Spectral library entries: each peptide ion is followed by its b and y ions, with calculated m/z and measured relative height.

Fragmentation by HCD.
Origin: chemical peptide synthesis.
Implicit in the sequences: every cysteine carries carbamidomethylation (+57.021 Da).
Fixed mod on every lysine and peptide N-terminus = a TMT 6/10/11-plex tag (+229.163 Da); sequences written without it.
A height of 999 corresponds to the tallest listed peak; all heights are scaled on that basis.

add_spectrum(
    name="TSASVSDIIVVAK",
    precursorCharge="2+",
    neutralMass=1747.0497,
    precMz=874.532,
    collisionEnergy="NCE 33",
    ms2=[
    (331.218, 320, "b1"),
    (376.276, 589, "y1"),
    (418.250, 220, "b2"),
    (447.313, 719, "y2"),
    (489.287, 290, "b3"),
    (546.381, 609, "y3"),
    (576.319, 370, "b4"),
    (645.450, 490, "y4"),
    (675.387, 320, "b5"),
    (758.534, 320, "y5"),
    (762.419, 140, "b6"),
    (871.618, 430, "y6"),
    (877.446, 999, "b7"),
    (986.645, 100, "y7"),
    (990.531, 480, "b8"),
    (1073.677, 280, "y8"),
    (1103.615, 450, "b9"),
    (1172.745, 100, "y9"),
    (1202.683, 360, "b10"),
    (1259.777, 130, "y10"),
    (1301.751, 240, "b11"),
    (1330.814, 60, "y11"),
    (1372.788, 120, "b12"),
    (1417.846, 100, "y12")
]
)

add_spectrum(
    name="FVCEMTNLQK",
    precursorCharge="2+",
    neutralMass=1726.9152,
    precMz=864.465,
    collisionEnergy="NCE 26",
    ms2=[
    (376.276, 979, "y1"),
    (377.239, 999, "b1"),
    (476.307, 899, "b2"),
    (504.334, 619, "y2"),
    (617.418, 290, "y3"),
    (636.338, 270, "b3"),
    (731.461, 300, "y4"),
    (765.380, 529, "b4"),
    (832.509, 559, "y5"),
    (896.421, 390, "b5"),
    (963.549, 589, "y6"),
    (997.468, 300, "b6"),
    (1092.592, 280, "y7"),
    (1111.511, 360, "b7"),
    (1224.595, 450, "b8"),
    (1252.623, 959, "y8"),
    (1351.691, 759, "y9"),
    (1352.654, 799, "b9")
]
)

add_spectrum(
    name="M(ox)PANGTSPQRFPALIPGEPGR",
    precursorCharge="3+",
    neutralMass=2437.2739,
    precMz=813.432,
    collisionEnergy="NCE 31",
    ms2=[
    (175.119, 125, "y1"),
    (329.193, 999, "y3"),
    (377.206, 500, "b1"),
    (612.310, 375, "y6"),
    (913.993, 250, "b15(2+)"),
    (1006.568, 250, "y10"),
    (1031.545, 874, "y20(2+)"),
    (1055.551, 250, "b18(2+)")
]
)

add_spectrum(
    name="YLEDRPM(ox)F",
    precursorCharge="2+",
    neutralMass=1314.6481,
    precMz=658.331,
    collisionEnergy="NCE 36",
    ms2=[
    (166.086, 70, "y1"),
    (313.122, 60, "y2"),
    (393.234, 549, "b1"),
    (410.174, 230, "y3"),
    (453.748, 799, "b5(2+)"),
    (502.274, 639, "b6(2+)"),
    (506.318, 460, "b2"),
    (566.276, 160, "y4"),
    (575.792, 110, "b7(2+)"),
    (635.360, 759, "b3"),
    (681.302, 110, "y5"),
    (750.387, 999, "b4"),
    (810.345, 50, "y6"),
    (906.488, 60, "b5"),
    (923.429, 110, "y7")
]
)

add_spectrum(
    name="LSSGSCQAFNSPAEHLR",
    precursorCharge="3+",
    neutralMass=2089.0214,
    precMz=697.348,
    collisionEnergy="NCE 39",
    ms2=[
    (175.119, 999, "y1"),
    (288.203, 120, "y2"),
    (343.254, 240, "b1"),
    (361.701, 160, "y6(2+)"),
    (425.262, 270, "y3"),
    (430.286, 130, "b2"),
    (517.318, 190, "b3"),
    (554.305, 90, "y4"),
    (574.340, 549, "b4"),
    (625.342, 200, "y5"),
    (661.372, 769, "b5"),
    (722.394, 699, "y6"),
    (809.426, 430, "y7"),
    (821.402, 340, "b6"),
    (923.469, 509, "y8"),
    (949.461, 320, "b7"),
    (1020.498, 300, "b8"),
    (1070.538, 220, "y9"),
    (1141.575, 120, "y10")
]
)

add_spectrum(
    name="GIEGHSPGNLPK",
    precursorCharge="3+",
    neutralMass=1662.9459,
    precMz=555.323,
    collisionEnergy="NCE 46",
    ms2=[
    (237.168, 40, "y2(2+)"),
    (287.192, 160, "b1"),
    (362.203, 110, "b5(2+)"),
    (376.276, 290, "y1"),
    (400.276, 190, "b2"),
    (405.719, 100, "b6(2+)"),
    (454.245, 20, "b7(2+)"),
    (473.328, 999, "y2"),
    (482.756, 10, "b8(2+)"),
    (529.318, 420, "b3"),
    (568.325, 10, "y9(2+)"),
    (586.340, 759, "b4"),
    (700.456, 20, "y4"),
    (723.399, 110, "b5"),
    (757.477, 60, "y5"),
    (810.431, 50, "b6"),
    (854.530, 40, "y6")
]
)

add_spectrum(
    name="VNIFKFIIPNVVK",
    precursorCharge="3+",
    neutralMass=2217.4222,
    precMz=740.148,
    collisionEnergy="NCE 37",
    ms2=[
    (329.239, 107, "b1"),
    (376.276, 464, "y1"),
    (393.258, 107, "y5(2+)"),
    (443.282, 71, "b2"),
    (475.344, 232, "y2"),
    (530.850, 161, "b5(2+)"),
    (556.366, 89, "b3"),
    (574.413, 107, "y3"),
    (604.384, 660, "b6(2+)"),
    (660.926, 981, "b7(2+)"),
    (688.456, 107, "y4"),
    (717.468, 856, "b8(2+)"),
    (785.508, 999, "y5"),
    (823.016, 71, "b10(2+)"),
    (832.039, 36, "y10(2+)"),
    (898.592, 178, "y6"),
    (945.603, 54, "y12(2+)"),
    (1320.844, 36, "b7"),
    (1433.928, 36, "b8")
]
)

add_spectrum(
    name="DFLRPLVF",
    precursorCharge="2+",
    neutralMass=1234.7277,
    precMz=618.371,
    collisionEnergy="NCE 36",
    ms2=[
    (166.086, 193, "y1"),
    (265.155, 193, "y2"),
    (345.197, 561, "b1"),
    (381.229, 526, "b4(2+)"),
    (429.755, 70, "b5(2+)"),
    (475.292, 193, "y4"),
    (486.297, 438, "b6(2+)"),
    (492.266, 683, "b2"),
    (535.832, 438, "b7(2+)"),
    (605.350, 543, "b3"),
    (631.393, 88, "y5"),
    (761.451, 140, "b4"),
    (891.545, 999, "y7"),
    (971.588, 53, "b6"),
    (1070.656, 35, "b7")
]
)

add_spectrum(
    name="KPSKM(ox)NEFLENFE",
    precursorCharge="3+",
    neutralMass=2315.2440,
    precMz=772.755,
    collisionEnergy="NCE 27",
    ms2=[
    (148.060, 285, "y1"),
    (294.218, 476, "b1(2+)"),
    (295.129, 856, "y2"),
    (409.172, 143, "y3"),
    (538.214, 95, "y4"),
    (564.889, 95, "b4(2+)"),
    (587.428, 381, "b1"),
    (651.298, 95, "y5"),
    (695.428, 95, "b6(2+)"),
    (759.950, 381, "b7(2+)"),
    (833.484, 381, "b8(2+)"),
    (890.026, 476, "b9(2+)"),
    (954.547, 666, "b10(2+)"),
    (1011.568, 999, "b11(2+)"),
    (1085.103, 95, "b12(2+)")
]
)

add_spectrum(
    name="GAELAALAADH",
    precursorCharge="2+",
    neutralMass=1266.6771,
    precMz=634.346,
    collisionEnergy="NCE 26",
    ms2=[
    (156.077, 999, "y1"),
    (271.104, 450, "y2"),
    (342.141, 280, "y3"),
    (413.178, 230, "y4"),
    (487.271, 60, "b3"),
    (526.262, 70, "y5"),
    (597.299, 40, "y6"),
    (600.355, 70, "b4"),
    (668.336, 20, "y7"),
    (671.393, 150, "b5"),
    (742.430, 360, "b6"),
    (781.420, 20, "y8"),
    (855.514, 280, "b7"),
    (926.551, 250, "b8"),
    (981.500, 30, "y10"),
    (997.588, 250, "b9"),
    (1112.615, 559, "b10")
]
)

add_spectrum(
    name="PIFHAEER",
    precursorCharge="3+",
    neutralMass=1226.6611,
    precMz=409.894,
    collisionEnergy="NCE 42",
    ms2=[
    (175.119, 669, "y1"),
    (304.162, 559, "y2"),
    (321.154, 110, "y5(2+)"),
    (327.223, 110, "b1"),
    (362.721, 40, "b4(2+)"),
    (433.204, 140, "y3"),
    (440.307, 999, "b2"),
    (504.241, 490, "y4"),
    (587.375, 290, "b3"),
    (641.300, 140, "y5"),
    (788.369, 50, "y6")
]
)

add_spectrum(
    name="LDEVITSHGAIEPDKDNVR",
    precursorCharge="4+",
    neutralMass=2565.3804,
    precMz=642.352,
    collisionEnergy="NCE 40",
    ms2=[
    (175.119, 200, "y1"),
    (274.187, 30, "y2"),
    (343.254, 80, "b1"),
    (388.230, 350, "y3"),
    (430.761, 280, "y5(2+)"),
    (458.281, 320, "b2"),
    (488.275, 10, "y6(2+)"),
    (503.257, 30, "y4"),
    (527.284, 100, "y12(3+)"),
    (536.801, 380, "y7(2+)"),
    (556.295, 10, "y13(3+)"),
    (562.811, 30, "b8(2+)"),
    (587.324, 959, "b3"),
    (591.322, 150, "b9(2+)"),
    (601.322, 90, "y8(2+)"),
    (626.840, 90, "b10(2+)"),
    (657.864, 110, "y9(2+)"),
    (683.382, 20, "b11(2+)"),
    (686.392, 999, "b4"),
    (693.383, 140, "y10(2+)"),
    (721.894, 579, "y11(2+)"),
    (747.904, 20, "b12(2+)"),
    (790.423, 110, "y12(2+)"),
    (799.476, 320, "b5"),
    (833.939, 60, "y13(2+)"),
    (860.515, 100, "y5"),
    (884.463, 70, "y14(2+)"),
    (900.524, 140, "b6"),
    (941.005, 20, "y15(2+)"),
    (975.542, 20, "y6"),
    (987.556, 120, "b7"),
    (1072.595, 210, "y7"),
    (1112.574, 10, "y18(2+)"),
    (1201.637, 60, "y8"),
    (1314.721, 30, "y9"),
    (1385.759, 20, "y10"),
    (1442.780, 60, "y11")
]
)